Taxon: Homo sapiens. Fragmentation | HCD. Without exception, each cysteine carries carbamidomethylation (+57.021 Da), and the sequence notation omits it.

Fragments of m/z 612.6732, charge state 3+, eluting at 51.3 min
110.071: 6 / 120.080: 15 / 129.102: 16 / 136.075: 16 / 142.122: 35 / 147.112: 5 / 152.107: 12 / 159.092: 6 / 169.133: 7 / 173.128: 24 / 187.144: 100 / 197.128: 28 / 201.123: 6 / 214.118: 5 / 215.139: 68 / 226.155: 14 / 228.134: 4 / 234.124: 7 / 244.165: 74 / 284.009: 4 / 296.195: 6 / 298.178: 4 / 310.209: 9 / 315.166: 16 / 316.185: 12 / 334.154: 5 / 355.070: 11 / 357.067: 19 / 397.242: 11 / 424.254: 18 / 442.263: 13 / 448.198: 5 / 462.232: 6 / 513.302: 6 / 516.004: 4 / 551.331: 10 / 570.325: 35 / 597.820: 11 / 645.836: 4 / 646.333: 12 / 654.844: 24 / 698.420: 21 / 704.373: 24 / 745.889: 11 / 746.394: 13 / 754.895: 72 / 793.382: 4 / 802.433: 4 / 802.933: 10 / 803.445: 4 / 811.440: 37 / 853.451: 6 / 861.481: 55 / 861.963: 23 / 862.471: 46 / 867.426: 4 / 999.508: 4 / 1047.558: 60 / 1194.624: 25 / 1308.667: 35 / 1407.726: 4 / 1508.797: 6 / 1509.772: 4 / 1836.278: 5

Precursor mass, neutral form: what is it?
Computed: 1834.998 Da. Method: (m/z − 1.00728) × 3.

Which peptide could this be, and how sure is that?
ITITVNFWYKGAPTPK, 0.99

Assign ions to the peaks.
| m/z | ion |
|---|---|
| 120.080 | imm(F) |
| 129.102 | y1-H2O |
| 136.075 | imm(Y) |
| 147.112 | y1 |
| 159.092 | imm(W) |
| 173.128 | internal-TV-CO |
| 187.144 | a2 |
| 197.128 | b2-H2O |
| 201.123 | internal-TV |
| 214.118 | internal-VN |
| 215.139 | b2 |
| 226.155 | y2-H2O |
| 244.165 | y2 |
| 298.178 | internal-TIT-H2O |
| 310.209 | b3-H2O |
| 315.166 | internal-TVN |
| 316.185 | internal-TIT |
| 334.154 | internal-FW |
| 424.254 | y4-H2O |
| 442.263 | y4 |
| 448.198 | internal-NFW |
| 462.232 | internal-TVNF |
| 513.302 | y5 |
| 570.325 | y6 |
| 597.820 | y10(2+) |
| 645.836 | y11-H2O(2+) |
| 646.333 | y11-NH3(2+) |
| 654.844 | y11(2+) |
| 698.420 | y7 |
| 704.373 | y12(2+) |
| 745.889 | y13-H2O(2+) |
| 746.394 | b13(2+) |
| 754.895 | y13(2+) |
| 802.433 | y14-H2O(2+) |
| 802.933 | y14-NH3(2+) |
| 811.440 | y14(2+) |
| 853.451 | y15-NH3(2+) |
| 861.481 | y8 |
| 861.963 | y15(2+) |
| 862.471 | y15(2+) isotope |
| 1047.558 | y9 |
| 1194.624 | y10 |
| 1308.667 | y11 |
| 1407.726 | y12 |
| 1508.797 | y13 |

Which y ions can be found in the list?
y1, y2, y4, y5, y6, y7, y8, y9, y10, y11, y12, y13, y14 and y15.